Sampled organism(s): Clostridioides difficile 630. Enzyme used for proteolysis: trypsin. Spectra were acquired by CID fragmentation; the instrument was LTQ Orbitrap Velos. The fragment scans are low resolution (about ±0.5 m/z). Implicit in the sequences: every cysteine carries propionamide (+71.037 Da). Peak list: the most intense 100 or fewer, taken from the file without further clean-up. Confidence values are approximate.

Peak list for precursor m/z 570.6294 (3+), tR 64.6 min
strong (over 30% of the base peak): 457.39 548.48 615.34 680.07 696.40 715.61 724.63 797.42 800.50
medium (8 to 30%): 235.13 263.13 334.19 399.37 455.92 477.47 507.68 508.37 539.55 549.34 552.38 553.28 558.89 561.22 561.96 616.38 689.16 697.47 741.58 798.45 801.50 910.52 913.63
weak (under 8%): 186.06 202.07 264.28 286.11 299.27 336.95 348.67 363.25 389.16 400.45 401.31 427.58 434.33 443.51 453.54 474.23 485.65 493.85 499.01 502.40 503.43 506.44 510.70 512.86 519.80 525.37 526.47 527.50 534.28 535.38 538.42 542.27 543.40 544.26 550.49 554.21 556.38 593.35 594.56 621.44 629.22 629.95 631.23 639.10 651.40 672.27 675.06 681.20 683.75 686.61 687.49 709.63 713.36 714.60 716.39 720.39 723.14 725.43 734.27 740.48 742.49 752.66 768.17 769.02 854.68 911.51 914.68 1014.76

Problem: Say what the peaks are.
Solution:
| m/z | ion |
|---|---|
| 797.42 | y7 |
| 724.63 | y14²⁺ |
| 680.07 | y13-H2O²⁺ |
| 696.40 | y6 |
| 548.48 | y10²⁺ |
| 457.39 | b9²⁺ |
| 615.34 | b6 |
| 800.50 | b8 |
| 507.68 | b10²⁺ |
| 263.13 | b2 |
| 798.45 | y7 13C |
| 455.92 | y8²⁺ |
| 689.16 | y13²⁺ |
| 549.34 | y5 |
| 235.13 | a2 |
| 910.52 | y8 |
| 539.55 | y10-H2O²⁺ |
| 801.50 | b8 13C |
| 399.37 | y7²⁺ |
| 913.63 | b9 |
| 334.19 | b3 |
| 616.38 | b6 13C |
| 697.47 | y6 13C |
| 914.68 | b9 13C |
| 550.49 | y5 13C |
| 502.40 | b5 |
| 363.25 | y3 |
| 911.51 | y8 13C |
| 434.33 | y4 |
| 519.80 | y9²⁺ |

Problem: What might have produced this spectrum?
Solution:
1) YVAPAIGQLTFDATDK: firm

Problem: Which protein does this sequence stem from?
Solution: Hemagglutinin/adhesin cwpV (cwpV, Q188W0), residues 637 to 652.

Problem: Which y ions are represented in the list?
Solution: y3, y4, y5, y6, y7, y8, y9, y10, y13 and y14.